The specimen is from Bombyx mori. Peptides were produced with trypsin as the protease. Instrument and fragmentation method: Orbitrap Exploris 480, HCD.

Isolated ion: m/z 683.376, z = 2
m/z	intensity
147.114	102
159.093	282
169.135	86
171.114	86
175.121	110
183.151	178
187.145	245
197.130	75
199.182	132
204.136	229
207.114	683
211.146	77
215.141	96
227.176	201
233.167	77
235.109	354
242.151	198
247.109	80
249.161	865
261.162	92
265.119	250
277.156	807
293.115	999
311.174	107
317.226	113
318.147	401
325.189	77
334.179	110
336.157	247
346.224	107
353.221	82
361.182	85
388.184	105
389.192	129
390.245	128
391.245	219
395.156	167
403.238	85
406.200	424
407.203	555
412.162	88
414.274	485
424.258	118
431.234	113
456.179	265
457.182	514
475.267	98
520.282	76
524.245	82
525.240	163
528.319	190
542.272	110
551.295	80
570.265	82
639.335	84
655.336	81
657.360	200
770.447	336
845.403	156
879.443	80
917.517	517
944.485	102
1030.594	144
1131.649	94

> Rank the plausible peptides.
SFTLFLENPLGK (almost certain, 99%)

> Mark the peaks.
* 147.114 = y1
* 204.136 = y2
* 207.114 = a2
* 235.109 = b2
* 318.147 = b3-H2O
* 325.189 = int(NPL)
* 336.157 = b3
* 414.274 = y4
* 431.234 = b4-H2O
* 528.319 = y5
* 657.360 = y6
* 770.447 = y7
* 917.517 = y8
* 1030.594 = y9
* 1131.649 = y10

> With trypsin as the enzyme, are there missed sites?
No, none.